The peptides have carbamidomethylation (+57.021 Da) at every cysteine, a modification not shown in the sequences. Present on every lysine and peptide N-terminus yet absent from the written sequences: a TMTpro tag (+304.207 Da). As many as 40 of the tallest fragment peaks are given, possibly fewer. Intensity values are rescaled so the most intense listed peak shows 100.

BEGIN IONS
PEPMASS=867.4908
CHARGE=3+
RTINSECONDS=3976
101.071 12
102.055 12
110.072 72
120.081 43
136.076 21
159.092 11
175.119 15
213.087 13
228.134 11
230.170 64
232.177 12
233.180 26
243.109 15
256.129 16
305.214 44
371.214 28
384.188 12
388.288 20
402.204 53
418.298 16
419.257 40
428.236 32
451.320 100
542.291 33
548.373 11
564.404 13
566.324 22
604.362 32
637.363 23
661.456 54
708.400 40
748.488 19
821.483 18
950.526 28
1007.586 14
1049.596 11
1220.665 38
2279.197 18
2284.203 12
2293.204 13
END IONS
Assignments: 451.320 -> y1, 564.404 -> y2, 661.456 -> y3, 748.488 -> y4, 419.257 -> b1, 566.324 -> b2, 637.363 -> b3, 708.400 -> b4, 821.483 -> b5, 950.526 -> b6, 1049.596 -> b7, 102.055 -> imm(E), 120.081 -> imm(F), 305.214 -> intact tag
Plausible peptides: {"NFAALEVLREEEFSPLK": "99%"}
Calculated monoisotopic mass: 2599.4507 Da; Mass error: -0.0 ppm; Share of listed intensity explained: 43%; Bond coverage: 11 of 16; Protein match: UDP-N-acetylhexosamine pyrophosphorylase-like protein 1 (UAP1L1, Q3KQV9); Residues: 394-410; Order not fixed by the main ion series: L8-F13

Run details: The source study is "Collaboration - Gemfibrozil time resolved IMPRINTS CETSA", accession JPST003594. The sample originates from Homo sapiens. Sample details: strain: PC3; fraction: 12. Digested with trypsin. Acquired on Q Exactive with HCD.